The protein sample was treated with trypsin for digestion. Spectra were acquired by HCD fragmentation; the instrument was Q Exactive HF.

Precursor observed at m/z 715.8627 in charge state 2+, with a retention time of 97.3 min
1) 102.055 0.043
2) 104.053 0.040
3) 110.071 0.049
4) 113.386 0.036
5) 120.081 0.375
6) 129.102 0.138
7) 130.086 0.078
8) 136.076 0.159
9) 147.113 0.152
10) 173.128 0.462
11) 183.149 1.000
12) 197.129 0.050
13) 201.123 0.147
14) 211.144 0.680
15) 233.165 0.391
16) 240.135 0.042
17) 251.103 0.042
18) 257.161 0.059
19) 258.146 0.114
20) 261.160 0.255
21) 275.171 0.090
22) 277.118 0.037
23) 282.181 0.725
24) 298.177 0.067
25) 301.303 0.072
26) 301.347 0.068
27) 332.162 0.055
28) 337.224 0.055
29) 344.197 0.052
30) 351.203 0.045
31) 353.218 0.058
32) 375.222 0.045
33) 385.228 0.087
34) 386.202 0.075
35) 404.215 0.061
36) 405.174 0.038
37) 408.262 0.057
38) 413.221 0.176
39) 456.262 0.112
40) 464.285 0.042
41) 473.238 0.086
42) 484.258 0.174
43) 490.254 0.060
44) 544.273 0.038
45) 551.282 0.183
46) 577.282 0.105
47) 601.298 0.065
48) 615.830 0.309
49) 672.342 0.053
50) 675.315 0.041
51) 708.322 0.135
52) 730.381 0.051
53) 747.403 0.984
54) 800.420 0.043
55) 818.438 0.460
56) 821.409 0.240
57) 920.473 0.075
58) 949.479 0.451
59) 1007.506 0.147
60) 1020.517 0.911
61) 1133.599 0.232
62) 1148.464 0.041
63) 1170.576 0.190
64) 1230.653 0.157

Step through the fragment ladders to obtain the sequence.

Precursor (2+) at m/z 715.8627: neutral mass 1429.711 Da.

The y-ion series, read from the C-terminus, with a start of 19.018 (water plus a proton):
y1 147.113: +128.095 = K
y3 375.222: +228.109 = a gap, perhaps D + L/I, or E + V, or M + P
y4 490.254: +115.032 = D
y5 577.282: +87.028 = S
y6 708.322: +131.040 = M
y7 821.409: +113.087 = L/I
y8 920.473: +99.064 = V
y9 1007.506: +87.033 = S
y10 1170.576: +163.070 = Y
From the final y ion to the full peptide (MH+): 260.14 = a gap, perhaps F + L/I

Reading, N- to C-terminus: {260.14}YSVLMSD{228.109}K (unresolved stretches are given as masses). L stands for leucine or isoleucine, which have the same mass.

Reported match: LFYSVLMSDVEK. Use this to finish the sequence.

260.14 Da is LF, whose residues add up to 260.152.
228.109 Da is VE, whose residues add up to 228.111.
Calculated mass 1429.716 Da; observed 1429.711 Da.

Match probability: 99%
Fragment assignments:
102.055 E immonium
104.053 M immonium
120.081 F immonium
129.102 y1-H2O
130.086 y1-NH3
136.076 Y immonium
147.113 y1
233.165 a2
258.146 y2-H2O
261.160 b2
332.162 int. LMS
344.197 int. VLM
375.222 y3
490.254 y4
577.282 y5
708.322 y6
821.409 y7
920.473 y8
1007.506 y9
1170.576 y10
Probably mixed in: SIPLAMAPVFEQK, charge 2, m/z 715.89; its peaks: b2 201.123, y2 275.171, b3 298.177, y3 404.215, y4 551.282, y6 747.403, y7 818.438, y8 949.479, y9 1020.517, y10 1133.599, y11 1230.653